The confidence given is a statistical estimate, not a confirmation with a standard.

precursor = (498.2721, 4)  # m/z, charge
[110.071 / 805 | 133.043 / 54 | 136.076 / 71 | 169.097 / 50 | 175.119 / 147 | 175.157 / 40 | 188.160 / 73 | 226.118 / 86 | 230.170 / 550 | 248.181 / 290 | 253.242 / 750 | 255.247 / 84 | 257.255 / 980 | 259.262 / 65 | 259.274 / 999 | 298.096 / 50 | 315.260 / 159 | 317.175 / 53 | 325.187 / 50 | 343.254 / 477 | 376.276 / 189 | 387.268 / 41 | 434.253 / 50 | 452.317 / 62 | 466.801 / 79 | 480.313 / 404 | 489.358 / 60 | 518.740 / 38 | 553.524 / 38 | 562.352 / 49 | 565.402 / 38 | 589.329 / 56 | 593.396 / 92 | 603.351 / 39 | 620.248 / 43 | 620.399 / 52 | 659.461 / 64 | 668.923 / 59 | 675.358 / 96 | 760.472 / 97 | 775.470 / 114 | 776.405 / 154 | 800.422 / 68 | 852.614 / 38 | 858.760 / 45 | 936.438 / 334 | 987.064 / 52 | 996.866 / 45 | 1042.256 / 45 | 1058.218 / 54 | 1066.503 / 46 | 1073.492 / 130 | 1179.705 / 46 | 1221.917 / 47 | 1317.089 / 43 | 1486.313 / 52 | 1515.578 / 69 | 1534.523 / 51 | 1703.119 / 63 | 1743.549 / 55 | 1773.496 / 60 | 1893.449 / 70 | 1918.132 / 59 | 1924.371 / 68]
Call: (tmt)-LHLPAGVHC(cam)TQC(cam)VLR (secure)
Mods: a TMT 6/10/11-plex tag on the N-terminus, carbamidomethylation on C9 and carbamidomethylation on C12
Calculated mass: 1989.0603 Da
Protein match: Chitin-binding type-4 domain-containing protein (MGAL_10B079766, A0A8B6HPZ3)
Protein positions: 154-168
Protein's organism: Mytilus galloprovincialis
Observed mass: 1989.059 Da
Annotated peaks:
[110.071 / 805 immonium H | 133.043 / 54 immonium C(cam) | 136.076 / 71 unknown | 169.097 / 50 unknown | 175.119 / 147 y1 | 175.157 / 40 unknown | 188.160 / 73 unknown | 226.118 / 86 internal PAG | 230.170 / 550 tag ion | 248.181 / 290 unknown | 253.242 / 750 unknown | 255.247 / 84 unknown | 257.255 / 980 unknown | 259.262 / 65 unknown | 259.274 / 999 unknown | 298.096 / 50 unknown | 315.260 / 159 a1 | 317.175 / 53 unknown | 325.187 / 50 internal PAGV | 343.254 / 477 b1 | 376.276 / 189 unknown | 387.268 / 41 y3 | 434.253 / 50 unknown | 452.317 / 62 a2 | 466.801 / 79 unknown | 480.313 / 404 b2 | 489.358 / 60 unknown | 518.740 / 38 unknown | 553.524 / 38 unknown | 562.352 / 49 unknown | 565.402 / 38 a3 | 589.329 / 56 unknown | 593.396 / 92 b3 | 603.351 / 39 unknown | 620.248 / 43 unknown | 620.399 / 52 unknown | 659.461 / 64 unknown | 668.923 / 59 unknown | 675.358 / 96 y5 | 760.472 / 97 unknown | 775.470 / 114 unknown | 776.405 / 154 y6 | 800.422 / 68 unknown | 852.614 / 38 unknown | 858.760 / 45 unknown | 936.438 / 334 y7 | 987.064 / 52 unknown | 996.866 / 45 unknown | 1042.256 / 45 unknown | 1058.218 / 54 unknown | 1066.503 / 46 unknown | 1073.492 / 130 y8 | 1179.705 / 46 unknown | 1221.917 / 47 unknown | 1317.089 / 43 unknown | 1486.313 / 52 unknown | 1515.578 / 69 unknown | 1534.523 / 51 unknown | 1703.119 / 63 unknown | 1743.549 / 55 unknown | 1773.496 / 60 unknown | 1893.449 / 70 unknown | 1918.132 / 59 unknown | 1924.371 / 68 unknown]

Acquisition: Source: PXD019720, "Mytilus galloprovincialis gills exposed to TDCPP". Taxonomy: Mytilus galloprovincialis. The protease used was trypsin. The instrument was LTQ Orbitrap Elite.